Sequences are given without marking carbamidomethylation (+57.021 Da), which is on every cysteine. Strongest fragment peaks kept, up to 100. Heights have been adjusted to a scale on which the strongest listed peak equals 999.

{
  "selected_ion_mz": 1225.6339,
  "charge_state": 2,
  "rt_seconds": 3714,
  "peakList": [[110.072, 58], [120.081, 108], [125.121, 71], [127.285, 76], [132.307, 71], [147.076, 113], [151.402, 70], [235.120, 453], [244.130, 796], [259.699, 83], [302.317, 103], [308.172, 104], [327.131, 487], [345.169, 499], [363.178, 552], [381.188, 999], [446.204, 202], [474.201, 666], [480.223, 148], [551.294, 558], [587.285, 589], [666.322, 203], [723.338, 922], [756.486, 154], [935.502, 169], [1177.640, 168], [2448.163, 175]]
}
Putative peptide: [Gln->pyro-Glu]-QSGAFLSTSEGLILQLVGDAVHPQ
Match probability: 90%
Next best: nothing close
Mods: cyclisation to pyroglutamate on the N-terminus
Formula: C109H172N28O36
Share of listed intensity explained: 81%
Bond coverage: 10 of 23
From protein: Isochorismatase domain-containing protein 2 (ISOC2, Q96AB3)
Measured neutral mass: 2449.253 Da
Stretches of unproven order: Q1-A4, S7-Q15, L16-V17, A20-V21
Annotation: {"y3": 381.188, "y7": 723.338, "y2": 244.130, "b5": 474.201, "b6": 587.285, "y5": 551.294, "y3-H2O": 363.178, "b4": 327.131, "int. HP": 235.120, "y6": 666.322, "a5": 446.204, "y9": 935.502, "y1": 147.076, "imm(F)": 120.081, "int. AVH": 308.172, "imm(H)": 110.072}

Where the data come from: Taxonomy: Homo sapiens. Spectra were acquired by HCD fragmentation.